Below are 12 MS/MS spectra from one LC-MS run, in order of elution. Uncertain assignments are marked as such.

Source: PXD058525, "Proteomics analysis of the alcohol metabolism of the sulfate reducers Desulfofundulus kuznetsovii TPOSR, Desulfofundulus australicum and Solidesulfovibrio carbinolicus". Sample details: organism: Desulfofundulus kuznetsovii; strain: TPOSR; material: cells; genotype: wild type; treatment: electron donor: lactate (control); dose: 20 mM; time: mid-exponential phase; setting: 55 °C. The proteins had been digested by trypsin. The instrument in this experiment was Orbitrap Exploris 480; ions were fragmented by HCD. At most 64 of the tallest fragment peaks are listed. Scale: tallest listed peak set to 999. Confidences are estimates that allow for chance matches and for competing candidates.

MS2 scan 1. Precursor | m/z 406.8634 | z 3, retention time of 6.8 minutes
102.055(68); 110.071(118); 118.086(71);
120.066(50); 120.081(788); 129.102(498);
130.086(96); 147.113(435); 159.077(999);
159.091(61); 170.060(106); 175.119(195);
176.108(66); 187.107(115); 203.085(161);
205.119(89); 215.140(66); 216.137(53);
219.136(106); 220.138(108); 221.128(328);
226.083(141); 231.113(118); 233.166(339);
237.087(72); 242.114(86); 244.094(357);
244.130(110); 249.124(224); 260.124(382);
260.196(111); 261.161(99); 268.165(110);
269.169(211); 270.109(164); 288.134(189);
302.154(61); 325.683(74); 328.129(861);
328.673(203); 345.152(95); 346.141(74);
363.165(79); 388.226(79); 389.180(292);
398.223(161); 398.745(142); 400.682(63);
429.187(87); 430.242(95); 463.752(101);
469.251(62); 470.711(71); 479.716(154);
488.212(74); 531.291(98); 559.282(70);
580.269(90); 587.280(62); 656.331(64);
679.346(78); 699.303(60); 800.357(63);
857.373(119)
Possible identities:
* FLTGSDEHGQK (prob. 80%)
Peak annotations: y1 = 147.113; y4 = 469.251; y7 = 800.357; y7²⁺ = 400.682; y8 = 857.373; y8²⁺ = 429.187; y9²⁺ = 479.716; b2 = 261.161; y1-H2O = 129.102; y1-NH3 = 130.086; y9-H2O²⁺ = 470.711; a2 = 233.166; imm(E) = 102.055; imm(H) = 110.071; imm(F) = 120.081

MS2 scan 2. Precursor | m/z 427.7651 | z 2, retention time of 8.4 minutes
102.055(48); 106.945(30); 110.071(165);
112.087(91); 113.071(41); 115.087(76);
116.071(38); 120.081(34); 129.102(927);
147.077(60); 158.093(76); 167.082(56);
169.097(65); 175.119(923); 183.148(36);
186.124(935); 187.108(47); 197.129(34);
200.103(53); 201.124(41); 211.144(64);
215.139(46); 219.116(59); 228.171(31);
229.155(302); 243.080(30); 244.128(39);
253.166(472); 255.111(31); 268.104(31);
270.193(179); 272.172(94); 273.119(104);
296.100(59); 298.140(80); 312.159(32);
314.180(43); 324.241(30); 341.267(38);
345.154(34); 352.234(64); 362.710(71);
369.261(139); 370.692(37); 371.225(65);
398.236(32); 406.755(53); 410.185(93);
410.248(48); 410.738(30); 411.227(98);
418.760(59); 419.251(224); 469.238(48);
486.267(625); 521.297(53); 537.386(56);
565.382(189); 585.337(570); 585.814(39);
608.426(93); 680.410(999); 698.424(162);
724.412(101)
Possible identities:
* LRVPVDR (prob. 80%)
Peak annotations: y1 = 175.119; y4 = 486.267; y5 = 585.337; y6²⁺ = 371.225; b2 = 270.193; b3 = 369.261; b5 = 565.382; b6 = 680.410; y1-NH3 = 158.093; y2-NH3 = 273.119; y4-NH3 = 469.238; y6-NH3 = 724.412; y6-NH3²⁺ = 362.710; b2-NH3 = 253.166; b3-NH3 = 352.234; a3 = 341.267; a5 = 537.386; precursor-H2O²⁺ = 418.760; precursor-NH3²⁺ = 419.251; int(VP) = 197.129; int(PVD) = 312.159; int(VPVD) = 411.227; imm(R-NH3) = 112.087

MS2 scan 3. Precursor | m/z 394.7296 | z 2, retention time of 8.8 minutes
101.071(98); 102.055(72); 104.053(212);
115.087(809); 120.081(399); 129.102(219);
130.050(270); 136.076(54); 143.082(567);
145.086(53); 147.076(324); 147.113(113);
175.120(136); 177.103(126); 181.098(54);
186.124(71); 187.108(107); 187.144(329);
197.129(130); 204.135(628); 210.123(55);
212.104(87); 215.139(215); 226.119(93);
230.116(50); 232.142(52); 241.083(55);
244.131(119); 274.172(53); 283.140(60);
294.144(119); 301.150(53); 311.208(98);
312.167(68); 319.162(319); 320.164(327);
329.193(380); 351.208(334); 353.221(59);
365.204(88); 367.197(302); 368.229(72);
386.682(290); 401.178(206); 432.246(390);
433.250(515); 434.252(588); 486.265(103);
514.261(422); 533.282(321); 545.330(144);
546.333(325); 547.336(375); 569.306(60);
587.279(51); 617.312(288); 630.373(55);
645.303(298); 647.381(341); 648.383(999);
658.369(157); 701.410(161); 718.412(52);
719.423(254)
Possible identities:
* AATLIDGK (prob. 95%)
Modifications: none
Chemical formula: C34H61N9O12
Peak annotations: y1 = 147.113; y2 = 204.135; y3 = 319.162; y4 = 432.246; y5 = 545.330; b2 = 143.082; b3 = 244.131; y1-H2O = 129.102; y2-H2O = 186.124; y2-NH3 = 187.108; y3-H2O = 301.150; b3-H2O = 226.119; a2 = 115.087

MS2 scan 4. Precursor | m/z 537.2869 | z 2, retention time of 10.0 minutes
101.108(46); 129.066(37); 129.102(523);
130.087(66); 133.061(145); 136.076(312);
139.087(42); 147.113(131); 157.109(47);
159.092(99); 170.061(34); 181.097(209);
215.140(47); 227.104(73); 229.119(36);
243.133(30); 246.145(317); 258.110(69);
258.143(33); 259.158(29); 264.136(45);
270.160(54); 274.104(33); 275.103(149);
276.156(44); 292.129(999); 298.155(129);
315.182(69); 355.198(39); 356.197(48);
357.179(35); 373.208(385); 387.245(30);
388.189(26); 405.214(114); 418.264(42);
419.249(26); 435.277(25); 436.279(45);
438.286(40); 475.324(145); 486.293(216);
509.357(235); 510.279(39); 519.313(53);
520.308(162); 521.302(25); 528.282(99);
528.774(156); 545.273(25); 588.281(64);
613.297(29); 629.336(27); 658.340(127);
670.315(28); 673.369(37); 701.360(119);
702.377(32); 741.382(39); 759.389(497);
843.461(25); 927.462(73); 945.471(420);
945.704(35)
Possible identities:
* KWTGDLPEK (prob. 99%)
Modifications: none
Chemical formula: C49H76N12O15
Source protein: Isoleucine--tRNA ligase (ileS, A0A1M6CHS0)
Peak annotations: y1 = 147.113; y2 = 276.156; y3 = 373.208; y4 = 486.293; y6 = 658.340; y7 = 759.389; y8 = 945.471; b2 = 315.182; b5 = 588.281; b6 = 701.360; b8 = 927.462; y1-H2O = 129.102; y1-NH3 = 130.087; y2-H2O = 258.143; y3-H2O = 355.198; y7-H2O = 741.382; b2-NH3 = 298.155; a1 = 101.108; a6 = 673.369; precursor-H2O²⁺ = 528.282; precursor-NH3²⁺ = 528.774; int(TGD) = 274.104; imm(W) = 159.092

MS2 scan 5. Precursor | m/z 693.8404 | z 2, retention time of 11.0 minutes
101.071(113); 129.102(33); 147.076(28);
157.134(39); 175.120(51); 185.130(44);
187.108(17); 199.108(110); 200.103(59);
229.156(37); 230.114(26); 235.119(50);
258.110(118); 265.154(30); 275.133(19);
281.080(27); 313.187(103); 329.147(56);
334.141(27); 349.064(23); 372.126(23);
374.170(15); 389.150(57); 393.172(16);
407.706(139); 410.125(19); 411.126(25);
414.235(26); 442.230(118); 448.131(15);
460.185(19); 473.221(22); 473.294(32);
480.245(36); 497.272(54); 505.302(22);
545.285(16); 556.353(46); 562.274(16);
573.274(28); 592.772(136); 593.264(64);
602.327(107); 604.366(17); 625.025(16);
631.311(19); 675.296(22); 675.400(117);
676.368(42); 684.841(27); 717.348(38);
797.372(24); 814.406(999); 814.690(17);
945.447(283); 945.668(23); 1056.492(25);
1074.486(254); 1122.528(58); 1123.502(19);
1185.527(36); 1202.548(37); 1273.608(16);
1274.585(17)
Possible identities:
* LAQEMPDEK[Acetyl]QR (prob. 99%)
Modifications: acetylation on K9
Chemical formula: C57H95N17O21S
Source protein: Adenylylsulfate reductase subunit A (SAMN02745218_02689, A0A1M5D0T3)
Peak annotations: y1 = 175.120; y4 = 602.327; y5 = 717.348; y6 = 814.406; y6²⁺ = 407.706; y7 = 945.447; y7²⁺ = 473.221; y8 = 1074.486; y9 = 1202.548; b2 = 185.130; b3 = 313.187; b4 = 442.230; b5 = 573.274; y6-NH3 = 797.372; y8-H2O = 1056.492; y9-NH3 = 1185.527; y9-H2O²⁺ = 592.772; y9-NH3²⁺ = 593.264; a2 = 157.134; a4 = 414.235; precursor-H2O²⁺ = 684.841; int(AQ) = 200.103; int(QE-CO) = 230.114; int(QE) = 258.110; int(AQE) = 329.147; int(QEM) = 389.150; int(AQEM) = 460.185; imm(Q) = 101.071

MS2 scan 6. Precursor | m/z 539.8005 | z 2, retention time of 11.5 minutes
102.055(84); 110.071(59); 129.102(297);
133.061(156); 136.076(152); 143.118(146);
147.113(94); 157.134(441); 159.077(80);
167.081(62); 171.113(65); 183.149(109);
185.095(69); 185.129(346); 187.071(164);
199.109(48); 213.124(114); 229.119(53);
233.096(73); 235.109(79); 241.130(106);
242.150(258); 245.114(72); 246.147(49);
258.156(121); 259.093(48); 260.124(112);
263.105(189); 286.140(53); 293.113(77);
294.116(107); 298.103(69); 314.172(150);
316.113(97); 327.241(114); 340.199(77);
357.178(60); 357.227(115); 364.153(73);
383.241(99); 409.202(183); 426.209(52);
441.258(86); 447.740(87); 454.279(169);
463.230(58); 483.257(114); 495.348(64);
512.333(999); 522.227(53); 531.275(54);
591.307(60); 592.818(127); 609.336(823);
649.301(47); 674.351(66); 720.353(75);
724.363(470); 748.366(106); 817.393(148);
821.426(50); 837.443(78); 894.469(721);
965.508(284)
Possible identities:
* LAGIDPEHVK (prob. 98%)
Modifications: none
Chemical formula: C48H79N13O15
Source protein: Probable nicotinate-nucleotide adenylyltransferase (nadD, A0A1M4WX32)
Peak annotations: y1 = 147.113; y3 = 383.241; y5 = 609.336; y6 = 724.363; y7 = 837.443; y8 = 894.469; y8²⁺ = 447.740; y9 = 965.508; y9²⁺ = 483.257; b2 = 185.129; b3 = 242.150; y1-H2O = 129.102; a2 = 157.134; int(GI-CO) = 143.118; int(GI) = 171.113; int(ID) = 229.119; int(GID) = 286.140; int(AGID) = 357.178; int(PEHV) = 463.230; imm(E) = 102.055; imm(H) = 110.071

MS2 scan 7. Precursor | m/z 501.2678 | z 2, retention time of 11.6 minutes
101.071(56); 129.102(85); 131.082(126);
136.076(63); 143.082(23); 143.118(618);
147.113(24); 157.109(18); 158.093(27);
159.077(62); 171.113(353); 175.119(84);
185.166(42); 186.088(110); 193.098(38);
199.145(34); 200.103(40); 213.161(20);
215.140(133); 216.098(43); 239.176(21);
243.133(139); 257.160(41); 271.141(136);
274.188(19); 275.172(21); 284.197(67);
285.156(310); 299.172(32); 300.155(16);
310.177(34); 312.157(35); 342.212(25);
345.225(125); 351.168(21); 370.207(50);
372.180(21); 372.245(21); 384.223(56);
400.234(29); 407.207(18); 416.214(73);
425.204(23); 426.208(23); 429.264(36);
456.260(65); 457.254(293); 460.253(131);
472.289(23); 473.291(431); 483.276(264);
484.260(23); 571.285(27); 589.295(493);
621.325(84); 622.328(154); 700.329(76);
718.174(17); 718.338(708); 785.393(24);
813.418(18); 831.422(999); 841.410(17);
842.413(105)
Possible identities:
* AVLEEDAVR (prob. 99%)
Modifications: none
Chemical formula: C42H72N12O16
Source protein: 4-hydroxy-3-methylbut-2-enyl diphosphate reductase (ispH, A0A1M6HHQ0)
Peak annotations: y1 = 175.119; y2 = 274.188; y3 = 345.225; y4 = 460.253; y5 = 589.295; y6 = 718.338; y7 = 831.422; y7²⁺ = 416.214; b2 = 171.113; b3 = 284.197; y1-H2O = 157.109; y1-NH3 = 158.093; y2-NH3 = 257.160; y5-H2O = 571.285; y6-H2O = 700.329; y7-H2O = 813.418; y7-H2O²⁺ = 407.207; a2 = 143.118; int(VL-CO) = 185.166; int(VL) = 213.161; int(LE-CO) = 215.140; int(LE) = 243.133; int(LEE) = 372.180

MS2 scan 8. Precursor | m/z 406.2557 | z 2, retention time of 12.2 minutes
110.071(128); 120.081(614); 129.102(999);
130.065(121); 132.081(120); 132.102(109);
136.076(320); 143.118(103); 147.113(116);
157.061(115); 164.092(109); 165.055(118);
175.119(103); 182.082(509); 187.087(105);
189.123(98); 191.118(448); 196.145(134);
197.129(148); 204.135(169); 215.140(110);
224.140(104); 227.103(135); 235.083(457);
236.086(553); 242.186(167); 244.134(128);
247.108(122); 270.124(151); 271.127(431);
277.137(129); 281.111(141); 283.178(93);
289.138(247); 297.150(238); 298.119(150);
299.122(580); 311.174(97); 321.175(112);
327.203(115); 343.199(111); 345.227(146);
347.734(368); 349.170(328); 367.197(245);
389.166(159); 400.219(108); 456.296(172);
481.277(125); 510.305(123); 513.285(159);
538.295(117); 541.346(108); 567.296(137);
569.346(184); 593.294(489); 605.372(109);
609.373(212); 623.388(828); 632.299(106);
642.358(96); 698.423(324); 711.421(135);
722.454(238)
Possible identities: no peptide assigned

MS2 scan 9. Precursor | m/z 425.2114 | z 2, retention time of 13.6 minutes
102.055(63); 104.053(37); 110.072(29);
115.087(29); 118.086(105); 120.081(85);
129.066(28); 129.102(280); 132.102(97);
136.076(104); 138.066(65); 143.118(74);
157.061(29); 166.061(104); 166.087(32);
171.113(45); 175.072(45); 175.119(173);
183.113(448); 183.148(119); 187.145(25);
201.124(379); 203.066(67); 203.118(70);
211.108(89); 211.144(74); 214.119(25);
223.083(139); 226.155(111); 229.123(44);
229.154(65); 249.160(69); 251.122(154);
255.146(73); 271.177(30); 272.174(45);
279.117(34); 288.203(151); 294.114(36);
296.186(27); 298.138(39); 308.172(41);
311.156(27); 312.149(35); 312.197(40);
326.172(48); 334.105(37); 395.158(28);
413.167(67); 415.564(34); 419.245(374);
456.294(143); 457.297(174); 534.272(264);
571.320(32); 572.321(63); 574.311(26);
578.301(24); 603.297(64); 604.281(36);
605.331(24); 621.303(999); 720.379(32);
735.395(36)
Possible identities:
* EVSDMLR (prob. 95%)
Modifications: none
Chemical formula: C34H60N10O13S
Source protein: Ribosome-binding factor A (rbfA, A0A1M6B4Y1)
Peak annotations: y1 = 175.119; y2 = 288.203; y3 = 419.245; y4 = 534.272; y5 = 621.303; y5²⁺ = 311.156; y6 = 720.379; y2-NH3 = 271.177; y5-H2O = 603.297; y5-NH3 = 604.281; b2-H2O = 211.108; b3-H2O = 298.138; b4-H2O = 413.167; a1 = 102.055; a2 = 201.124; int(SD-CO) = 175.072; int(SD) = 203.066; imm(M) = 104.053

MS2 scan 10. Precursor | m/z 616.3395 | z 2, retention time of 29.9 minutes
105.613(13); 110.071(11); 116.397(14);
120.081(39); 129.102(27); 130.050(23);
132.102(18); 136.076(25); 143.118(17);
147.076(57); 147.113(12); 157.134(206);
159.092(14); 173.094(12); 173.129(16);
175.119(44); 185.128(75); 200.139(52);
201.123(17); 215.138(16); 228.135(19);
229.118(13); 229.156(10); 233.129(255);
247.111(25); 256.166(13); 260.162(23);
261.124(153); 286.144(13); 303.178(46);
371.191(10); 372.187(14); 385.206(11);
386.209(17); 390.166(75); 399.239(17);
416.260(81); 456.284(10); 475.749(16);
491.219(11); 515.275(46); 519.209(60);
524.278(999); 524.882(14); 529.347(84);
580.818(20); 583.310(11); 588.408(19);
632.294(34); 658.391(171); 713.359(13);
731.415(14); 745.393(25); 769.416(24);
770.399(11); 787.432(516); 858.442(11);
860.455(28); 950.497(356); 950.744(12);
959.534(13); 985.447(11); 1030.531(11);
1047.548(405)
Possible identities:
* ALPYEEILQR (prob. 99%)
Modifications: none
Chemical formula: C56H90N14O17
Source protein: Pyruvate kinase (SAMN02745219_02798, A0A1M6K6L6)
Peak annotations: y1 = 175.119; y2 = 303.178; y3 = 416.260; y4 = 529.347; y5 = 658.391; y6 = 787.432; y7 = 950.497; y7²⁺ = 475.749; y8 = 1047.548; y8²⁺ = 524.278; y9²⁺ = 580.818; b2 = 185.128; y3-NH3 = 399.239; y6-H2O = 769.416; y6-NH3 = 770.399; y8-NH3 = 1030.531; y8-H2O²⁺ = 515.275; a2 = 157.134; int(PY-CO) = 233.129; int(PY) = 261.124; int(PYE) = 390.166; int(PYEE) = 519.209; int(PYEEI) = 632.294; imm(Y) = 136.076

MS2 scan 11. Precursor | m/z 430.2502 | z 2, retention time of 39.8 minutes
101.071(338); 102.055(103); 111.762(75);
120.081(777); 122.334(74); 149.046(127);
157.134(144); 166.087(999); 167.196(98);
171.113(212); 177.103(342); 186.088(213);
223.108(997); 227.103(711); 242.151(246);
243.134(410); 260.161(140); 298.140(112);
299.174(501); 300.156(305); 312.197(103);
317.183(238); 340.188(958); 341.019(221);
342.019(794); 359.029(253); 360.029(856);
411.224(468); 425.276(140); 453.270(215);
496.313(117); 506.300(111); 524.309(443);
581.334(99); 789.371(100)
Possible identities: no peptide assigned

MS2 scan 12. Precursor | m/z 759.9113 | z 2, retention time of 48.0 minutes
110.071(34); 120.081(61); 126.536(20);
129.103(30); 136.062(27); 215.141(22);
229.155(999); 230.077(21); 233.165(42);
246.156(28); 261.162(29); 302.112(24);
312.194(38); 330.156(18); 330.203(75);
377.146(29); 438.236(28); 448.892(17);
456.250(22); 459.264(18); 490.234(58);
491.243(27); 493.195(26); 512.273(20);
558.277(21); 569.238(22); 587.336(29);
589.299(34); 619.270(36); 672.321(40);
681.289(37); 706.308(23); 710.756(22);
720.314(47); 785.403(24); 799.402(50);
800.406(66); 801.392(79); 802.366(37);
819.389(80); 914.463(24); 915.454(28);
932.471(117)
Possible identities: not identified